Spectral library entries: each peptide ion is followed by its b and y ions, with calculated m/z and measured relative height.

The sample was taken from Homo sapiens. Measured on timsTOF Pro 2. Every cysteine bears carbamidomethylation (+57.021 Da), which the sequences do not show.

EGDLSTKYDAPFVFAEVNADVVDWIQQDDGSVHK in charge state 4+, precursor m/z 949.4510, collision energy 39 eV
• '302.098' '34' b3
• '415.182' '30' b4
• '505.227' '37' b9++
• '540.746' '60' b10++
• '589.272' '74' b11++
• '603.262' '42' b6
• '642.321' '51' y6
• '656.818' '45' y11++
• '662.806' '75' b12++
• '712.341' '59' b13++
• '714.331' '40' y12++
• '731.357' '23' b7
• '757.348' '61' y7
• '763.865' '36' y13++
• '785.875' '44' b14++
• '813.400' '35' y14++
• '821.393' '10' b15++
• '870.913' '50' y15++
• '885.406' '50' y8
• '885.915' '50' b16++
• '894.420' '26' b8
• '906.432' '84' y16++
• '935.449' '100' b17++
• '963.453' '98' y17++
• '992.470' '33' b18++
• '1009.447' '36' b9
• '1012.987' '38' y18++
• '1013.465' '43' y9
• '1027.989' '52' b19++
• '1077.509' '92' y19++
• '1080.484' '96' b10
• '1113.027' '54' y20++
• '1126.549' '27' y10
• '1186.561' '68' y21++
• '1236.095' '17' y22++
• '1309.630' '42' y23++
• '1312.628' '23' y11
• '1324.606' '35' b12
• '1423.674' '23' b13
• '1427.655' '22' y12

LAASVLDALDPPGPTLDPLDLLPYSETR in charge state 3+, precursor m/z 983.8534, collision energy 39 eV
• '405.209' '63' y3
• '442.266' '49' b5
• '492.241' '43' y4
• '555.350' '70' b6
• '652.348' '99' y11++
• '655.305' '35' y5
• '670.377' '39' b7
• '709.862' '68' y12++
• '741.414' '16' b8
• '752.357' '91' y6
• '854.498' '53' b9
• '865.441' '25' y7
• '865.454' '47' y15++
• '942.491' '57' y17++
• '969.525' '75' b10
• '978.525' '60' y8
• '991.017' '100' y18++
• '1048.531' '75' y19++
• '1066.578' '18' b11
• '1093.552' '12' y9
• '1206.636' '55' y10
• '1220.652' '39' b13
• '1303.689' '16' y11
• '1418.716' '38' y12
• '1418.734' '14' y27++
• '1646.864' '48' b17

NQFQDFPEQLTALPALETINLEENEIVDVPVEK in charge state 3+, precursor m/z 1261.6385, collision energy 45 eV
• '390.177' '43' b3
• '472.277' '100' y4
• '571.345' '44' y5
• '785.440' '22' y7
• '877.384' '25' b7
• '1126.089' '45' y20++
• '1134.485' '41' b9
• '1182.631' '57' y21++
• '1218.149' '25' y22++
• '1247.569' '47' b10
• '1270.652' '18' y11
• '1399.695' '11' y12

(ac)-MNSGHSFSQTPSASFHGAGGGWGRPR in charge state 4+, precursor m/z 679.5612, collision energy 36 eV
• '336.190' '1' y5++
• '402.161' '16' b7++
• '432.155' '12' b4
• '485.752' '22' y10++
• '554.281' '22' y11++
• '569.214' '11' b5
• '627.816' '11' y12++
• '652.272' '17' b12++
• '656.246' '14' b6
• '671.332' '21' y13++
• '671.374' '6' y5
• '706.850' '21' y14++
• '731.307' '14' b14++
• '750.366' '27' y15++
• '798.893' '100' y16++
• '803.314' '12' b7
• '842.438' '8' y8
• '849.416' '13' y17++
• '890.346' '23' b8
• '913.446' '14' y18++
• '1018.405' '24' b9
• '1030.496' '10' y20++
• '1074.012' '20' y21++
• '1107.556' '7' y11
• '1119.452' '16' b10
• '1303.537' '7' b12

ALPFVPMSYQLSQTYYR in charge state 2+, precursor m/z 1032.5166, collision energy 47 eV
• '429.250' '67' b4
• '501.246' '56' y3
• '528.318' '100' b5
• '1006.507' '63' b9
• '1308.622' '7' y10
• '1536.715' '39' y12

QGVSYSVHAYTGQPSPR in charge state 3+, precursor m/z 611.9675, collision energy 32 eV
• '456.257' '46' y4
• '584.315' '62' y5
• '606.810' '65' y11++
• '641.337' '52' y6
• '650.326' '96' y12++
• '775.373' '75' y14++
• '853.418' '100' y16++
• '858.410' '74' b8
• '905.448' '82' y8
• '929.448' '8' b9
• '976.485' '44' y9
• '1113.544' '55' y10

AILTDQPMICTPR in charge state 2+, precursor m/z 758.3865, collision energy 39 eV
• '298.213' '88' b3
• '373.219' '55' y3
• '399.260' '8' b4
• '514.287' '76' b5
• '533.250' '32' y4
• '642.346' '43' b6
• '646.334' '69' y5
• '777.375' '77' y6
• '874.427' '100' y7
• '1002.486' '29' y8
• '1117.513' '21' y9
• '1218.561' '63' y10
• '1331.645' '8' y11

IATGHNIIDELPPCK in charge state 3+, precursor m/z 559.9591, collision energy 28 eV
• '404.196' '89' y3
• '410.737' '100' b8++
• '468.251' '73' b9++
• '480.257' '68' b5
• '501.249' '90' y4
• '532.772' '75' b10++
• '594.299' '85' b6
• '614.333' '61' y5
• '668.340' '60' y11++
• '707.383' '96' b7
• '743.376' '39' y6
• '747.375' '66' y13++
• '782.893' '43' y14++
• '820.468' '29' b8
• '858.403' '40' y7
• '935.495' '52' b9
• '971.487' '40' y8
• '1064.537' '46' b10
• '1177.621' '7' b11
• '1198.614' '29' y10